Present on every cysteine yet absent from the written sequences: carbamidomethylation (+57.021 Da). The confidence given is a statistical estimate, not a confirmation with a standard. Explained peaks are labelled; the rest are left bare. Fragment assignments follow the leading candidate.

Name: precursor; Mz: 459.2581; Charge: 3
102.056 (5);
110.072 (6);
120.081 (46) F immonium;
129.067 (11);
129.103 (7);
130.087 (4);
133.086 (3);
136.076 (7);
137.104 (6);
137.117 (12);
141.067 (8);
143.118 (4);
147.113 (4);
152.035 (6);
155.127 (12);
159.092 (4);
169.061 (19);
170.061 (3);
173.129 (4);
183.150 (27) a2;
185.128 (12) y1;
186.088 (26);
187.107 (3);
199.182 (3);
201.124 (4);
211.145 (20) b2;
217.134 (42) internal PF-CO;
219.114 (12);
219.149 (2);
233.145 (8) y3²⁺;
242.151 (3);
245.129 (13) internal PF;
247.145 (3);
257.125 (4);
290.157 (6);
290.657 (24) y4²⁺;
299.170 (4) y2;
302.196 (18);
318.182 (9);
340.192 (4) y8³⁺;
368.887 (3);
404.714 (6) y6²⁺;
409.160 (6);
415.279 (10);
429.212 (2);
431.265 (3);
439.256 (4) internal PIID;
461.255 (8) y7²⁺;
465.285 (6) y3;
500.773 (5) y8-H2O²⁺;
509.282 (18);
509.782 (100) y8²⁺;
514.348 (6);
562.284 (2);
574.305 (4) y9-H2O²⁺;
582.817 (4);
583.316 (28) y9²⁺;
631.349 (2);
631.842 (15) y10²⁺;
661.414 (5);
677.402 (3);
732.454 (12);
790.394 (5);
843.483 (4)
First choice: LPFPIIDDR[Label:13C(6)15N(4)]NR[Label:13C(6)15N(4)] - confident, 99%
Precursor error: +0.1 ppm | Intensity explained: 55% | Cleavages seen: 9 of 10 | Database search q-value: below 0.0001 | Protein: Peroxiredoxin-6 (PRDX6, P30041) | Protein positions: 98-108 | Precursor neutral mass: 1374.752 Da | Order taken from the database: I6-D7

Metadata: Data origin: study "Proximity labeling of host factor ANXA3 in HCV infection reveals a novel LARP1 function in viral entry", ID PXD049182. Recorded for this sample: organism: Homo sapiens; hepatitis C virus; strain: Huh7.5; material: cell lysate streptavidin pull-down; extract: biotinylated proteins, streptavidin enrichment, in-gel trypsin digest. The digestion used trypsin. Which instrument and fragmentation? Q Exactive and HCD.